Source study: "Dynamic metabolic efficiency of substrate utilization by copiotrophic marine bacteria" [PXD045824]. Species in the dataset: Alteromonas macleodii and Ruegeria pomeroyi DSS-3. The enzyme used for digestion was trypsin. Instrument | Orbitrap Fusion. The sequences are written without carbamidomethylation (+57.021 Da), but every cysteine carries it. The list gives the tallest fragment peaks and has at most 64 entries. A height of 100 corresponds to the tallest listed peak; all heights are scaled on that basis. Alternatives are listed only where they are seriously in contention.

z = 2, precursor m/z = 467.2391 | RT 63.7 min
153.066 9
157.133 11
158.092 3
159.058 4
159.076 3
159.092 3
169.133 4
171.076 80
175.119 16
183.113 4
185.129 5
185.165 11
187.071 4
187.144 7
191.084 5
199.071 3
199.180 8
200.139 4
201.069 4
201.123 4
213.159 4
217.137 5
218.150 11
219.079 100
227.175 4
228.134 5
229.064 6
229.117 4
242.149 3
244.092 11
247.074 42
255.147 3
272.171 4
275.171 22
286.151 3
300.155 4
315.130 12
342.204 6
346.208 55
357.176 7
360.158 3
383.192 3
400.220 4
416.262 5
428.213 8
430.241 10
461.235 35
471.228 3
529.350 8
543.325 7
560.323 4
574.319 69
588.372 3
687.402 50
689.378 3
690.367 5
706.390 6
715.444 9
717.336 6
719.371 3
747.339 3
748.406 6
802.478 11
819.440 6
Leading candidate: DMILDAGAK
Reliability: very high
Could also be: nothing close
Molecular formula: C39H68N10O14S
Monoisotopic mass: 932.4637 Da
Precursor error: -0.1 ppm
Matched intensity: 60%
Backbone bonds with an ion: 6 of 8
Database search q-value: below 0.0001
Protein: Amidophosphoribosyltransferase (purF, Q5LQ19)
Organism: Ruegeria pomeroyi
Annotated peaks:
153.066 9 none
157.133 11 none
158.092 3 none
159.058 4 none
159.076 3 int. DA-CO
159.092 3 none
169.133 4 none
171.076 80 none
175.119 16 none
183.113 4 none
185.129 5 none
185.165 11 none
187.071 4 int. DA
187.144 7 none
191.084 5 none
199.071 3 none
199.180 8 int. IL-CO
200.139 4 y(2)-H2O
201.069 4 none
201.123 4 y(2)-NH3
213.159 4 none
217.137 5 none
218.150 11 y(2)
219.079 100 a(2)
227.175 4 int. IL
228.134 5 none
229.064 6 b(2)-H2O
229.117 4 int. LD
242.149 3 none
244.092 11 int. DAG
247.074 42 b(2)
255.147 3 none
272.171 4 none
275.171 22 y(3)
286.151 3 none
300.155 4 int. LDA
315.130 12 int. DAGA
342.204 6 int. ILD
346.208 55 y(4)
357.176 7 int. LDAG
360.158 3 b(3)
383.192 3 none
400.220 4 none
416.262 5 none
428.213 8 none
430.241 10 none
461.235 35 y(5)
471.228 3 none
529.350 8 none
543.325 7 none
560.323 4 none
574.319 69 y(6)
588.372 3 none
687.402 50 y(7)
689.378 3 none
690.367 5 none
706.390 6 none
715.444 9 none
717.336 6 none
719.371 3 none
747.339 3 none
748.406 6 none
802.478 11 none
819.440 6 none